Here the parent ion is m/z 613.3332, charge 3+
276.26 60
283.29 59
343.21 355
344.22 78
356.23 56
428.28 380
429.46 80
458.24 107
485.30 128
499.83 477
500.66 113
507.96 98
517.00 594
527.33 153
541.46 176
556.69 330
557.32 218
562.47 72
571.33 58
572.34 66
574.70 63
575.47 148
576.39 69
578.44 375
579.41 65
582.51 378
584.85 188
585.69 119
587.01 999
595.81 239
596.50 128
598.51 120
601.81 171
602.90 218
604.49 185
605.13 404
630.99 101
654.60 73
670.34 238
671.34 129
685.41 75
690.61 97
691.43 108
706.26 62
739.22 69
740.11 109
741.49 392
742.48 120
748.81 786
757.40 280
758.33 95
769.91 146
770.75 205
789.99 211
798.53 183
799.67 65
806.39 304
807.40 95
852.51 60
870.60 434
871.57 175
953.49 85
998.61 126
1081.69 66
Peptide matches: {"IMNVIGEPID[Carbamidomethyl]ERGPIK": "20%", "IMNVIGEPIDE[Carbamidomethyl]RGPIK": "20%"}
Positional isomers that this scan does not fully resolve.
Observed mass: 1836.978 Da
Fragment matches, taking the likeliest candidate:
y9: 1081.69
y9++: 541.46
b4: 458.24
b5: 571.33
b7: 757.40
b13++: 741.49
b14++: 789.99
b7 isotope: 758.33

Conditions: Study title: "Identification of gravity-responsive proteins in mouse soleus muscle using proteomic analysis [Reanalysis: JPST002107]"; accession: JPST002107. In terms of species, the sample is from Mus musculus. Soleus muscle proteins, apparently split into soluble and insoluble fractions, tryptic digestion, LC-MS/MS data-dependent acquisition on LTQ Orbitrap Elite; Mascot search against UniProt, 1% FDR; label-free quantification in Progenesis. Experimental condition: strain: C57BL/6J; material: soleus muscle; treatment: hypergravity. The proteins underwent trypsin digestion. The peptides were measured on LTQ Orbitrap Elite. Low-resolution MS/MS; allow 0.5 m/z on fragment masses.